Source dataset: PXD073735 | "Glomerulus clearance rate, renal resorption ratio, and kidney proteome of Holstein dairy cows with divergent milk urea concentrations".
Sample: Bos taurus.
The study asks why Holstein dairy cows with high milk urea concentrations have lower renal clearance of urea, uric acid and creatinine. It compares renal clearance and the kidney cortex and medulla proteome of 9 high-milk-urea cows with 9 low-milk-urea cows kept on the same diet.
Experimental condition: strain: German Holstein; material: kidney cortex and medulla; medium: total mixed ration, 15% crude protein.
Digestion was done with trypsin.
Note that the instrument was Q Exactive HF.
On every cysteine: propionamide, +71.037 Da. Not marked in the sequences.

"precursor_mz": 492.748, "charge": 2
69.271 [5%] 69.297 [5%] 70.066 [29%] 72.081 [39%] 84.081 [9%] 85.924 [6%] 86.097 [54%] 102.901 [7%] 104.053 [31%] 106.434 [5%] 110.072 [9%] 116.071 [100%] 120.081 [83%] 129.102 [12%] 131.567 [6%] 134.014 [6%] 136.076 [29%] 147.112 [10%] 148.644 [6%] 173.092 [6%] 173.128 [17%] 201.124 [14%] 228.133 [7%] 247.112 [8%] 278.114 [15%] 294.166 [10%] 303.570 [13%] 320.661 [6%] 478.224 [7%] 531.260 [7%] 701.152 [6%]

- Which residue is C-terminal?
  Residue: proline (P).

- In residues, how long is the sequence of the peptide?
  Length: 8 residues.

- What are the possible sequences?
  TVYNIFMP
Confidence in the match: probable, 95%
Other contenders: none close

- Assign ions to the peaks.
    70.066 immonium P
  72.081 immonium V
  86.097 immonium L/I
  104.053 immonium M
  116.071 y1
  120.081 immonium F
  136.076 immonium Y
  173.128 a2
  201.124 b2
  228.133 internal NI
  247.112 y2
  278.114 internal YN
  478.224 b4

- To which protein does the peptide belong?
  Glutathione S-transferase A4 (GSTA4, Q5E9G0), residues 215 to 222.

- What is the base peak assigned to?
  That peak, m/z 116.071, is y1: the last residue (P), charge 1+.

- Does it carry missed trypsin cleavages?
  No missed sites.

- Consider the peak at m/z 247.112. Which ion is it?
  m/z 247.112 corresponds to y2, i.e. the last 2 residues (MP), charge 1+.